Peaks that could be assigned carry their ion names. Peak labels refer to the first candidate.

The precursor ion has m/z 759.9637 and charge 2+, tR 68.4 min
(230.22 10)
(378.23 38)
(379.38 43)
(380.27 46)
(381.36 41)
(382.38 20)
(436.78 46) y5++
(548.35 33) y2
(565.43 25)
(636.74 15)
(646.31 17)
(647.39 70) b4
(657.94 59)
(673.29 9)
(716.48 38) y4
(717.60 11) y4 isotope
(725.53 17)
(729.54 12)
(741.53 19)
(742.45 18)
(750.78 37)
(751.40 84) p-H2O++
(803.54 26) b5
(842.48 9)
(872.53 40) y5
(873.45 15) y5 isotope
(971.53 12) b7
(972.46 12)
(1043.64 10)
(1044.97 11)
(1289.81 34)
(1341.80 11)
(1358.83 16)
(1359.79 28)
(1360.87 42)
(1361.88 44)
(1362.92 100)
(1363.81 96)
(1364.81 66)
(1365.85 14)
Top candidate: (+304.21)-GLGDRPAPK(+304.21)
Assignment confidence: 95%
Formula: C55[13C]14H117N15[15N]4O18
Monoisotopic mass: 1517.9175 Da
Error: -3.1 ppm
Cleavages seen: 3 of 8
Observed mass: 1517.913 Da
Order not shown by the fragments: G1-D4, P6-A7, P8-K9

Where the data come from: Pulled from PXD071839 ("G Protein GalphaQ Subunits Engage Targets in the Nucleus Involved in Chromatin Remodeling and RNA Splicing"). Organism of origin: Homo sapiens. Proximity labeling screen to identify signaling partners of the G protein alpha subunit Galphaq in HEK293A cells using TurboID fused to wild-type or constitutively active (Q209L) Galphaq, with a plasma membrane-targeted TurboID-CaaX as a non-specific control, each in triplicate. Biotinylated proteins were captured by streptavidin and quantified by TMT10plex multiplexed LC-MS/MS. Biotin labeling (500 µM, 1 h), streptavidin pulldown, on-bead trypsin digestion, TMT10plex labeling, high-pH reversed-phase fractionation into 8 fractions; nano-LC C18 on Orbitrap Fusion with multinotch SPS-MS3; Proteome Discoverer 2.4. Recorded for this sample: strain: HEK293A; material: cells; extract: streptavidin pulldown of biotinylated proteins; multiplexed conditions: Galphaq(Q209L)-TurboID, Galphaq(wild type)-TurboID, TurboID-CaaX control. The digest was prepared with trypsin. Measured on Orbitrap Fusion (CID). Fragments were measured at unit resolution, so match them within 0.5 m/z.